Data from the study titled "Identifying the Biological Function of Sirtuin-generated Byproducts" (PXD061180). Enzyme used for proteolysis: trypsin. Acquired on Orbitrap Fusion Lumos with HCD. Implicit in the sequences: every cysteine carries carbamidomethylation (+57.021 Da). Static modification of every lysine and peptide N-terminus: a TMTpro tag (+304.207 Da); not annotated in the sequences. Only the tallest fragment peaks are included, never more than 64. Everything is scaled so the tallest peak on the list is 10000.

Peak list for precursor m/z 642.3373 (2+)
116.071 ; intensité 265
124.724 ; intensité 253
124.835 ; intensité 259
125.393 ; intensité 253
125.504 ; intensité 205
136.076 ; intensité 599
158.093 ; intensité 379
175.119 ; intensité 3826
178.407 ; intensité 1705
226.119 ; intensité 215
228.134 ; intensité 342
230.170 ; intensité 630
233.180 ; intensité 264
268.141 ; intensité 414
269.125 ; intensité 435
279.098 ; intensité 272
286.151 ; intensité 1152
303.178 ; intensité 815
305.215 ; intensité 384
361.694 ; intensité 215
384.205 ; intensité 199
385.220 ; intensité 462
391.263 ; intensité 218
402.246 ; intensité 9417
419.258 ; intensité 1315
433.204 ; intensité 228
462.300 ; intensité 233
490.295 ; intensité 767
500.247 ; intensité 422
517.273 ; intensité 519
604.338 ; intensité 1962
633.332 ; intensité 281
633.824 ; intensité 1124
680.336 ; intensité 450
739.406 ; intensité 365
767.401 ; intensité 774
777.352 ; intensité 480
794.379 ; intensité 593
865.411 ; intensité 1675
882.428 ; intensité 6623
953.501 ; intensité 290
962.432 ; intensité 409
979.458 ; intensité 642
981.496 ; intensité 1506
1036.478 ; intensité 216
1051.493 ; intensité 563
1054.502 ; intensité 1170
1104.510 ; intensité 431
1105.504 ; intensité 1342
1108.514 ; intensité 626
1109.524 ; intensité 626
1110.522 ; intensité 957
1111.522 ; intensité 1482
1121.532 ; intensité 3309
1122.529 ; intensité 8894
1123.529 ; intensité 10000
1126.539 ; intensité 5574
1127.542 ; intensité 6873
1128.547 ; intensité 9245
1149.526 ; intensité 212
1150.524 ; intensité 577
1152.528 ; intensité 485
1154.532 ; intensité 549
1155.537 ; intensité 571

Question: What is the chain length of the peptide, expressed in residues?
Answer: Its length is 8 residues.

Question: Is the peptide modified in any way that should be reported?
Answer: Nope.

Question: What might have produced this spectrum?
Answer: NANYDVQR (0.99)

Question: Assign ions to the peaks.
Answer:
136.076	Y immonium
158.093	y1-NH3
175.119	y1
286.151	y2-NH3
303.178	y2
305.215	cleaved tag
385.220	y3-NH3
391.263	a1
402.246	y3
419.258	b1
462.300	a2
490.295	b2
500.247	y4-NH3
517.273	y4
604.338	b3
633.332	parent-H2O^2
633.824	parent-NH3^2
680.336	y5
739.406	a4
767.401	b4
777.352	y6-NH3
794.379	y6
865.411	y7
882.428	b5
953.501	a6
981.496	b6

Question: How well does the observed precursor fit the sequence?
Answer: A theoretical m/z of 642.3368 puts the error at +0.8 ppm.

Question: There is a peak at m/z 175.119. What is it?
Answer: The ion observed at m/z 175.119 is y1. It represents the last residue (R), charge 1+.

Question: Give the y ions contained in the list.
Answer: y1, y2, y3, y4, y5, y6 and y7.

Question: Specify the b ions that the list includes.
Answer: b1, b2, b3, b4, b5 and b6.